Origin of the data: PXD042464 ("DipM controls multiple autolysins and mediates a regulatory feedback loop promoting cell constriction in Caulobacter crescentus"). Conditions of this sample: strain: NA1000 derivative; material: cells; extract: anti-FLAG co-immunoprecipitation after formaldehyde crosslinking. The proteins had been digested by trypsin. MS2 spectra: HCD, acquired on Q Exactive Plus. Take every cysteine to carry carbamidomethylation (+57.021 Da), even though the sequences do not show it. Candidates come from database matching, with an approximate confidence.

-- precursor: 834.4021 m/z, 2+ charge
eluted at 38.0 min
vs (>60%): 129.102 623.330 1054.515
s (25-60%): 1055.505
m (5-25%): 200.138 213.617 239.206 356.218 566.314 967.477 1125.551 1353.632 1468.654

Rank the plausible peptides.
{"AKDNNASCAIGPFFR": 0.99}

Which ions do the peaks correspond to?
200.138 b2, 566.314 y4, 623.330 y5, 967.477 y8, 1054.515 y9, 1125.551 y10, 1353.632 y12, 1468.654 y13

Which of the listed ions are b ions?
b2.

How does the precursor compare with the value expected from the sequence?
Theoretical m/z = 834.4016, thus error = +0.6 ppm.

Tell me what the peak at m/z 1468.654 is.
That's y13 at m/z 1468.654, in other words the last 13 residues (DNNASCAIGPFFR), charge 1+.